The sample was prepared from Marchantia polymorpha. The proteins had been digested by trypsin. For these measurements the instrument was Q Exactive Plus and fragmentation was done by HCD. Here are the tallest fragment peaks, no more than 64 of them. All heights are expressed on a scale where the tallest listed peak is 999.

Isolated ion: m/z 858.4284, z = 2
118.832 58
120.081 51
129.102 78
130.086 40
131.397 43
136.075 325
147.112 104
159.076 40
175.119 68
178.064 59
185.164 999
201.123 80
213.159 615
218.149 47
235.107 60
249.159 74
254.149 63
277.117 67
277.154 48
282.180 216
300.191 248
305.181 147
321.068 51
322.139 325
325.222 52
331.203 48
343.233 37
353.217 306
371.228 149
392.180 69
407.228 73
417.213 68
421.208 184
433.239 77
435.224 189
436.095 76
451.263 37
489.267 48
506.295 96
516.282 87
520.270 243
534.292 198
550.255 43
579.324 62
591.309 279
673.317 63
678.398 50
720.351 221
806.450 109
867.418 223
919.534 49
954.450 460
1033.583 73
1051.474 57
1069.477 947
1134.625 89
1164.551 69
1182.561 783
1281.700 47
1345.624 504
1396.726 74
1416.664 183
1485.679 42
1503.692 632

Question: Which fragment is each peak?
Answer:
185.164 → a_2
1069.477 → y_10
1182.561 → y_11
1503.692 → y_14
213.159 → b_2
1345.624 → y_12
954.450 → y_9
136.075 → Imm-Y
322.139 → SAY internal
353.217 → b_4-H2O
591.309 → y_6
300.191 → b_3
520.270 → y_5
867.418 → y_8
720.351 → y_7
282.180 → b_3-H2O
534.292 → b_5
435.224 → ISAY internal
1416.664 → y_13
371.228 → b_4
305.181 → y_3
147.112 → y_1
506.295 → a_5
516.282 → b_5-H2O
201.123 → y_2-NH3
129.102 → y_1-H2O
433.239 → y_4
249.159 → YL-CO internal
1164.551 → y_11-H2O
392.180 → YLD internal
277.117 → FE internal
673.317 → y_12^2+
235.107 → AY internal
1051.474 → y_10-H2O
120.081 → Imm-F
277.154 → YL internal
218.149 → y_2
1485.679 → y_14-H2O
130.086 → y_1-NH3
159.076 → SA internal
343.233 → a_4

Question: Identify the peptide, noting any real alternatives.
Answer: VISAYLDSFEASQSAK
Match confidence: firm
Other possibilities: none close

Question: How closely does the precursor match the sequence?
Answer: Since the calculated m/z is 858.4280, the error works out to +0.5 ppm.

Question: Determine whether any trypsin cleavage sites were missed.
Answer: There are none.

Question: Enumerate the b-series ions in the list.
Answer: b2, b3, b4 and b5.